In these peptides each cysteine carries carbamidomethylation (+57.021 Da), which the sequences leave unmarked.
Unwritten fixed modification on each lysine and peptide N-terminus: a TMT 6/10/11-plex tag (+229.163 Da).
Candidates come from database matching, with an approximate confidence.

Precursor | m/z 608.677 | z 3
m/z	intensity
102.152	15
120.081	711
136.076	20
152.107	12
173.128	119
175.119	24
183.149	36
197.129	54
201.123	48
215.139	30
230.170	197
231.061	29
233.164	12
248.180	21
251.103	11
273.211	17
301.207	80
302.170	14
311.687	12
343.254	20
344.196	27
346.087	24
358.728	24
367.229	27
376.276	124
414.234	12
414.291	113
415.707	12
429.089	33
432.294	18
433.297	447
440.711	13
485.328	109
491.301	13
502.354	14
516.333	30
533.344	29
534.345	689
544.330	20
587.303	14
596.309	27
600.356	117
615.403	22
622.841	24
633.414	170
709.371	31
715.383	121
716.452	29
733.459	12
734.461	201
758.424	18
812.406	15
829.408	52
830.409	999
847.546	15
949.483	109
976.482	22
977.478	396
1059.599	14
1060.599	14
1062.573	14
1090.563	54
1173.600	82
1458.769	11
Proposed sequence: ALADDDFLTVTGK
Match confidence: 0.99
PTMs: only the fixed ones
Calculated mass: 1823.0082 Da
Share of listed intensity explained: 89%
Neutral mass: 1823.009 Da
Fragment ions:
m/z 120.081: immonium F
m/z 173.128: internal TV-CO
m/z 197.129: internal LT-H2O
m/z 201.123: internal TV
m/z 215.139: internal LT
m/z 230.170: intact tag
m/z 231.061: internal DD
m/z 273.211: a1
m/z 301.207: b1
m/z 302.170: internal TVT
m/z 346.087: internal DDD
m/z 358.728: y5-H2O++
m/z 376.276: y1
m/z 414.291: b2
m/z 433.297: y2
m/z 485.328: b3
m/z 516.333: y3-H2O
m/z 534.345: y3
m/z 600.356: b4
m/z 615.403: y4-H2O
m/z 633.414: y4
m/z 715.383: b5
m/z 716.452: y5-H2O
m/z 734.461: y5
m/z 812.406: b6-H2O
m/z 830.409: b6
m/z 847.546: y6
m/z 949.483: a7
m/z 977.478: b7
m/z 1062.573: a8
m/z 1090.563: b8
m/z 1173.600: b9-H2O

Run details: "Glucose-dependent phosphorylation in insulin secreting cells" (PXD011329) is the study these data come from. This one is from Rattus norvegicus. Experimental condition: strain: INS-1E; material: cell lysate; medium: Krebs-Ringer bicarbonate HEPES buffer; multiplexed conditions: high glucose 16.7 mM and low glucose 2.5 mM at 5, 30 and 60 min. Proteolysis was carried out with trypsin. Instrument used: LTQ Orbitrap Elite.